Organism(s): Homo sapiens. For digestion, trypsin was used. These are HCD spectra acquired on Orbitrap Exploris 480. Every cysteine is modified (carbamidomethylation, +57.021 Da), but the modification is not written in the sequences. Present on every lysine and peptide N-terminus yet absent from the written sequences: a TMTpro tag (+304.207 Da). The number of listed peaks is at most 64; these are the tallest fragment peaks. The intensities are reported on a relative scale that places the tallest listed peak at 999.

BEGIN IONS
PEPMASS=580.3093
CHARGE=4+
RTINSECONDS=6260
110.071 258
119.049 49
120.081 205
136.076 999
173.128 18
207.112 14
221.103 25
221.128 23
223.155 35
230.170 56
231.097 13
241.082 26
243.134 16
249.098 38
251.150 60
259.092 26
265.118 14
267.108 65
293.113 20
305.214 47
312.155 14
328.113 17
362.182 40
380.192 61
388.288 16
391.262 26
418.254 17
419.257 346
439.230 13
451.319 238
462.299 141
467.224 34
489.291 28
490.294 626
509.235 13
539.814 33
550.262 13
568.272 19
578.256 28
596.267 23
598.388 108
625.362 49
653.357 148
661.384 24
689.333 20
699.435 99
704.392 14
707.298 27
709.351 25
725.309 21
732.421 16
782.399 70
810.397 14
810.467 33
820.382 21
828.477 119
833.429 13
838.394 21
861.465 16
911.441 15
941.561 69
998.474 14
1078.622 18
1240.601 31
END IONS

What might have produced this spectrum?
{"NAYEESLEHLETFK": "99%"}

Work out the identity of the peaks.
110.071	imm(H)
120.081	imm(F)
136.076	imm(Y)
223.155	int(HL-CO)
231.097	int(ET)
241.082	int(EE-H2O)
243.134	int(LE)
249.098	int(EH-H2O)
251.150	int(HL)
259.092	int(EE)
265.118	int(YE-CO)
267.108	int(EH)
293.113	int(YE)
305.214	tag ion
362.182	int(LEH-H2O)
380.192	int(LEH)
391.262	a1
419.257	b1
451.319	y1
462.299	a2
467.224	int(SLEH)
490.294	b2
509.235	int(EHLE)
539.814	y6++
598.388	y2
625.362	a3
653.357	b3
689.333	b9++
699.435	y3
704.392	y9++
782.399	b4
810.397	b11++
810.467	y4-H2O
828.477	y4
833.429	y11++
911.441	b5
941.561	y5
998.474	b6
1078.622	y6
1240.601	b8

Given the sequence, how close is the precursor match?
Error in ppm: -0.3 (calculated m/z 580.3095).